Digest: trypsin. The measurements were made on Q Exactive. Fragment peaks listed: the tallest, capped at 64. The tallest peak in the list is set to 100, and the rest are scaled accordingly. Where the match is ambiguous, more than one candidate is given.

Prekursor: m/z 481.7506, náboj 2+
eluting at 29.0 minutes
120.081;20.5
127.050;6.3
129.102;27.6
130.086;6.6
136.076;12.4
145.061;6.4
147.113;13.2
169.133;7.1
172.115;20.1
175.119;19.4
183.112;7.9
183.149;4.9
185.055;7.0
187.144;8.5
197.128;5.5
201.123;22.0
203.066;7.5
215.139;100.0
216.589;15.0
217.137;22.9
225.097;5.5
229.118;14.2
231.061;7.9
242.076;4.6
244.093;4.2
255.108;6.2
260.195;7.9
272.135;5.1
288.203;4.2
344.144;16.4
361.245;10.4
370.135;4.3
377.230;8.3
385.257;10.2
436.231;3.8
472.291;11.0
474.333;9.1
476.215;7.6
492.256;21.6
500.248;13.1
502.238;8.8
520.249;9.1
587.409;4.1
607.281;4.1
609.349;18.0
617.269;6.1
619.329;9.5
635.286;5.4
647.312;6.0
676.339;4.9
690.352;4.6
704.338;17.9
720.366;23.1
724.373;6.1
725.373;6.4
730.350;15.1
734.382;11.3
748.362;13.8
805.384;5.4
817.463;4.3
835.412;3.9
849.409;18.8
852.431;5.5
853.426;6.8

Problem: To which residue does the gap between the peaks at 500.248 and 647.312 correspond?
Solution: The spacing of 147.064 matches phenylalanine (F), whose residue mass is 147.068.

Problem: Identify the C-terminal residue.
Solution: Valine, symbol V.

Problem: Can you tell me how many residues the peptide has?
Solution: Length: 8 residues.

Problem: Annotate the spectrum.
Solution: 215.139 [y2 +PV] | 734.382 [y6] | 849.409 [y7 +D] | 229.118 [b2 +ID] | 344.144 [b3 +D] | 500.248 [b4 +R] | 647.312 [b5 +F] | 748.362 [b6 +T] | 197.128 [y2-H2O] | 730.350 [b6-H2O] | 201.123 [a2] | 720.366 [a6] | 520.249 [internal DRFT] | 120.081 [immonium F]

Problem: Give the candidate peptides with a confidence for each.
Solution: IDDRFTPV (99%)

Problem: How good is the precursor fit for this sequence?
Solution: The error is -0.3 ppm, given a calculated m/z of 481.7507.